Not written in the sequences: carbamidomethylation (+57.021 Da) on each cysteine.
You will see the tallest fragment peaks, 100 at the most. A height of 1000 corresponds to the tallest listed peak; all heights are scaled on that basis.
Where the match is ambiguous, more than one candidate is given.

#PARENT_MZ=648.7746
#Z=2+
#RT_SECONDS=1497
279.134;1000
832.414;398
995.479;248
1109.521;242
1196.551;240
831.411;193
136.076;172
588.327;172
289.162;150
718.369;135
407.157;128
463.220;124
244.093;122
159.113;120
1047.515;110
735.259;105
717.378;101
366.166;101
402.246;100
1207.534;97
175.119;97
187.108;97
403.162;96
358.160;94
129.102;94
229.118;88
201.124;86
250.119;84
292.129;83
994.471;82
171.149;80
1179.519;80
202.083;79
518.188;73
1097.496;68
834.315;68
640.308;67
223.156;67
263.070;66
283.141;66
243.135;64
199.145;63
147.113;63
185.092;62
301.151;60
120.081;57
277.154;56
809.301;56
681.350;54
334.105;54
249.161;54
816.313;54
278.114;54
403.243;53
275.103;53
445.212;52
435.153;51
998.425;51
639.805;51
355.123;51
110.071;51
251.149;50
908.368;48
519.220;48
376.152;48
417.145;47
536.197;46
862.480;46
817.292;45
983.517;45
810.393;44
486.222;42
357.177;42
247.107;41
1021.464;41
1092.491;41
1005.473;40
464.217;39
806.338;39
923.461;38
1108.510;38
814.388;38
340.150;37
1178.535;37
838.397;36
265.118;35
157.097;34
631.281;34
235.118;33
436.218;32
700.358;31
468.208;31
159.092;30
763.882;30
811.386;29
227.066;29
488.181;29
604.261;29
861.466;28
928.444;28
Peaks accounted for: 279.13 is y2 +PY | 366.17 is y3 +S | 463.22 is y4 +P | 263.07 is b2 +M[+15.9949]D | 334.11 is b3 +A | 435.15 is b4 +T | 735.26 is b7 +AND | 445.21 is y4-18 | 417.15 is b4-18 | 488.18 is b5-18 | 816.31 is b8-18 | 817.29 is b8-17 | 407.16 is a4 | 136.08 is imm. Y
Rank 1: M[+15.9949]DATANDVPSPY
Reliability: high, 99%
Mods: oxidation on M1
Theoretical neutral mass: 1295.5340 Da
Precursor error: +0.5 ppm
Bond coverage: 7 of 11
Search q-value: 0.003
Precursor neutral mass: 1295.535 Da
Order taken from the database: M1-D2, A5-D7, P11-Y12

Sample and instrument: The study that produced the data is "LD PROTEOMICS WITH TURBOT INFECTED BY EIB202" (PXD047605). Species sampled: Scophthalmus maximus. Conditions of this sample: material: liver lipid droplets; time: 48 hours post-injection; treatment: PBS injection (control). Enzymatic digestion was performed using trypsin. Mass spectrometer Q Exactive HF, fragmentation HCD.